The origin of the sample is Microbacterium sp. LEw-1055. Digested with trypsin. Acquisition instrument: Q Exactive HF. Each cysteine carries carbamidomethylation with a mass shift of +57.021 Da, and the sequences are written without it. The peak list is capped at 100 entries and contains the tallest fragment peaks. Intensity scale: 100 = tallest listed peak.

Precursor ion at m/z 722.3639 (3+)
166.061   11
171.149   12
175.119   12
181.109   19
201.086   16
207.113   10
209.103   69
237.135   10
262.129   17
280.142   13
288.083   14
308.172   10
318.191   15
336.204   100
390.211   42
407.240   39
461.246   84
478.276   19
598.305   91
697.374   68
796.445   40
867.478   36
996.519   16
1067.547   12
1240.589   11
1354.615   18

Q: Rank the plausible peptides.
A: VVHAAYGLDGDAEAVVHAGTGR (0.99)

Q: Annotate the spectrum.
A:
y1+: 175.119
y4+: 390.211
y5+: 461.246
y6+: 598.305
y7+: 697.374
y8+: 796.445
y9+: 867.478
y10+: 996.519
y11+: 1067.547
y14+: 1354.615
b3+: 336.204
b4+: 407.240
b5+: 478.276
b3-H2O+: 318.191
a2+: 171.149
int(HA-CO): 181.109
int(AE): 201.086
int(HA): 209.103
int(VH): 237.135
int(HAA): 280.142
int(DGD): 288.083
int(VHA): 308.172

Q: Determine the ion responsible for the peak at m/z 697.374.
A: The signal at m/z 697.374 is annotated y7+: the last 7 residues (VHAGTGR), charge 1+.